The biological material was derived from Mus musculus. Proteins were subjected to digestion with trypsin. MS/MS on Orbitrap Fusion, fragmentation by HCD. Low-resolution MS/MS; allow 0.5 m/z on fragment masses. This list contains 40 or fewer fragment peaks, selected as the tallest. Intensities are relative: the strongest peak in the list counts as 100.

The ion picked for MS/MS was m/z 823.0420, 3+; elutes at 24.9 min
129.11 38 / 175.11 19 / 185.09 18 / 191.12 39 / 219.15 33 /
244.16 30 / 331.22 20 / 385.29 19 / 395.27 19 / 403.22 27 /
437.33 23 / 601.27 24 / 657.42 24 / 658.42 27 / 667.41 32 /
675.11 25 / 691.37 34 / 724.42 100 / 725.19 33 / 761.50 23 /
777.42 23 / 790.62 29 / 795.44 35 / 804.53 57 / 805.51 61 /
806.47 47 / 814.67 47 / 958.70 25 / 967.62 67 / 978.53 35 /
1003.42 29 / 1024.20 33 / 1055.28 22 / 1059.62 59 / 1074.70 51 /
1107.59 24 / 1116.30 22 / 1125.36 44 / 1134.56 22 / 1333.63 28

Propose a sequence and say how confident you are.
{"AFTTISSSHSDPEETADTSTASPK": 0.99}

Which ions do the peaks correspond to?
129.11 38 y1-H2O+ / 175.11 19 ? / 185.09 18 ? / 191.12 39 a2+ / 219.15 33 b2+ /
244.16 30 y2+ / 331.22 20 y3+ / 385.29 19 y4-NH3+ / 395.27 19 ? / 403.22 27 b4-H2O+ /
437.33 23 ? / 601.27 24 ? / 657.42 24 ? / 658.42 27 y13-H2O++ / 667.41 32 y13++ /
675.11 25 ? / 691.37 34 y7+ / 724.42 100 ? / 725.19 33 ? / 761.50 23 ? /
777.42 23 b8-H2O+ / 790.62 29 ? / 795.44 35 b8+ / 804.53 57 ? / 805.51 61 ? /
806.47 47 y8+ / 814.67 47 ? / 958.70 25 ? / 967.62 67 y19++ / 978.53 35 y10+ /
1003.42 29 ? / 1024.20 33 y20++ / 1055.28 22 ? / 1059.62 59 ? / 1074.70 51 y21++ /
1107.59 24 y11+ / 1116.30 22 ? / 1125.36 44 y22++ / 1134.56 22 b11+ / 1333.63 28 y13+

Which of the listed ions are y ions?
y2, y3, y7, y8, y10, y11, y13, y19, y20, y21 and y22.